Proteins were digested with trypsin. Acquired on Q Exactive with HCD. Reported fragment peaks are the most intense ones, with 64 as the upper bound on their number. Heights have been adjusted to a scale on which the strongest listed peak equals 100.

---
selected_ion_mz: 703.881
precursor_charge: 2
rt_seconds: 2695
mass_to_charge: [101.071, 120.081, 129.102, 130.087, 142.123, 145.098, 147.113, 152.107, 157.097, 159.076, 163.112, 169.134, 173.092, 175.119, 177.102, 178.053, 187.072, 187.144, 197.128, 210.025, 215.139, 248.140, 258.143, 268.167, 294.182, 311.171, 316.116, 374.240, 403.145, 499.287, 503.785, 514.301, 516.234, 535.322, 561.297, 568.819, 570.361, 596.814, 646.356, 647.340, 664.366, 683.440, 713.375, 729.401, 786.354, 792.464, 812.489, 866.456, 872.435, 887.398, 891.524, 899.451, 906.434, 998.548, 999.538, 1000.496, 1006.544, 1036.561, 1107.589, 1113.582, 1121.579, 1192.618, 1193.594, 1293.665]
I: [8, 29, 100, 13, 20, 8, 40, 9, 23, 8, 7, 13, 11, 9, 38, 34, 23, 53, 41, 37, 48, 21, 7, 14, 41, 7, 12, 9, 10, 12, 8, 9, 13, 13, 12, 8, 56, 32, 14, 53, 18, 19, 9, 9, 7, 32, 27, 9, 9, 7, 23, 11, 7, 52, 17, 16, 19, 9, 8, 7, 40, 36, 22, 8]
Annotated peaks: 147.113 y1 +K | 294.182 y2 +F | 535.322 y4 +QI | 664.366 y5 +E | 792.464 y6 +K | 891.524 y7 +V | 1006.544 y8 +D | 503.785 y8 2+ | 1121.579 y9 +D | 561.297 y9 2+ | 1192.618 y10 +A | 596.814 y10 2+ | 1293.665 y11 +T | 647.340 y11 2+ | 215.139 b2 +LT | 516.234 b5 +ADD | 872.435 b8 +VKE | 1000.496 b9 +Q | 1113.582 b10 +I | 129.102 y1-H2O | 130.087 y1-NH3 | 646.356 y5-H2O | 197.128 b2-H2O | 268.167 b3-H2O | 187.144 a2 | 145.098 TA-CO internal | 159.076 AD-CO internal | 173.092 TA internal | 187.072 AD internal | 258.143 KE internal | 403.145 TADD internal | 499.287 KEQI internal | 101.071 Q immonium | 120.081 F immonium
Top hit: LTADDVKEQIFK (prob. 0.99)
Chemical formula: C63H103N15O21; Backbone bonds with an ion: 11 of 11; Neutral mass: 1405.747 Da; Residues the ladder does not order: none